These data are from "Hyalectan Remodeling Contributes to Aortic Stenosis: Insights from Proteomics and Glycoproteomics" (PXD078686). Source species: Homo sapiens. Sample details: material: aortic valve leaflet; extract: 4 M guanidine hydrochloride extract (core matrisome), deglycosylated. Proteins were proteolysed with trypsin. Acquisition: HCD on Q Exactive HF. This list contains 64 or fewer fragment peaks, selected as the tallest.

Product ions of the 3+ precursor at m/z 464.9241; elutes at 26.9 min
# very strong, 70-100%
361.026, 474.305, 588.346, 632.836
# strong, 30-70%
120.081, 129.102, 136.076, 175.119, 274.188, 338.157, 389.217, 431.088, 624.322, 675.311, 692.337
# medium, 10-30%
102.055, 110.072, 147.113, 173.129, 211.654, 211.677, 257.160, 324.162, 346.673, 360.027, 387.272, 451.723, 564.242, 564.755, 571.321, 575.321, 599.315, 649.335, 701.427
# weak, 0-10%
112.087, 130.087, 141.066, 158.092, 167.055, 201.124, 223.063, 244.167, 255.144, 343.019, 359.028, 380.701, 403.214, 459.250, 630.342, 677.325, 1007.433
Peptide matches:
1. KDRYEINSLVR (99%)
Chemical formula: C60H101N19O19
Mass error: -1.2 ppm
Explained intensity: 62%
Bond coverage: 8 of 10
Protein's organism: Homo sapiens
Fragment ions:
  588.346 y5
  474.305 y4
  632.836 y10++
  175.119 y1
  675.311 b5-NH3
  136.076 Imm-Y
  274.188 y2
  338.157 b5-NH3++
  692.337 b5
  624.322 y10-NH3++
  571.321 y5-NH3
  387.272 y3
  575.321 y9++
  564.242 DRYE internal
  257.160 y2-NH3
  102.055 Imm-E
  701.427 y6
  451.723 b7-NH3++
  346.673 b5++
  173.129 SL-CO internal
  459.250 precursor-NH3+++
  403.214 b6++
  158.092 y1-NH3
  201.124 SL internal
  112.087 Imm-R-NH3